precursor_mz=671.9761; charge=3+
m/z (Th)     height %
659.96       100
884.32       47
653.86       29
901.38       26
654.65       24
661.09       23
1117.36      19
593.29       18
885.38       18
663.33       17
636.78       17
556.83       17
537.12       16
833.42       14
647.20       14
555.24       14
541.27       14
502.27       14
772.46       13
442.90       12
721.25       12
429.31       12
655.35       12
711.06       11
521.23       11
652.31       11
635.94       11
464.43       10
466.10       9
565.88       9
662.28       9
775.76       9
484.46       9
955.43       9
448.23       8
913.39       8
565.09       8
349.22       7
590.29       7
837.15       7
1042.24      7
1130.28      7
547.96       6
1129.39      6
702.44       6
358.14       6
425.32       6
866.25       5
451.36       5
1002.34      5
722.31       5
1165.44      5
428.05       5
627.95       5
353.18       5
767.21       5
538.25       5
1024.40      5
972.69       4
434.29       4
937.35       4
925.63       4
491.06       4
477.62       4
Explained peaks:
m/z 349.22: y3
m/z 593.29: y5
m/z 721.25: y6
m/z 884.32: y7
m/z 955.43: y8
m/z 1129.39: y10
m/z 772.46: b8
m/z 1130.28: b12
m/z 565.88: b12²⁺
m/z 647.20: b13²⁺
m/z 775.76: b15²⁺
m/z 833.42: b16²⁺
m/z 866.25: y7-H2O
m/z 937.35: y8-H2O
m/z 1024.40: y9-H2O
m/z 442.90: y7²⁺ or b9²⁺
m/z 722.31: y6 M+1
Possible peptides: {"SEKPDGSAISSAYQEDTTK": 0.99}
Mods: none; Monoisotopic mass: 2012.9175 Da; Precursor error: -5.5 ppm; Cleavages seen: 8 of 18; Order not shown by the fragments: S1-A8, T17-K19

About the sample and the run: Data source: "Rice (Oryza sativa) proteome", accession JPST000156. The sample was prepared from Oryza sativa. Experimental condition: material: undifferentiated cultured cells; extract: tryptic digest; fraction: IEF fraction 1. Digestion was done with trypsin. The measurements were made on LTQ Orbitrap. Fragment m/z values are accurate only to about 0.5.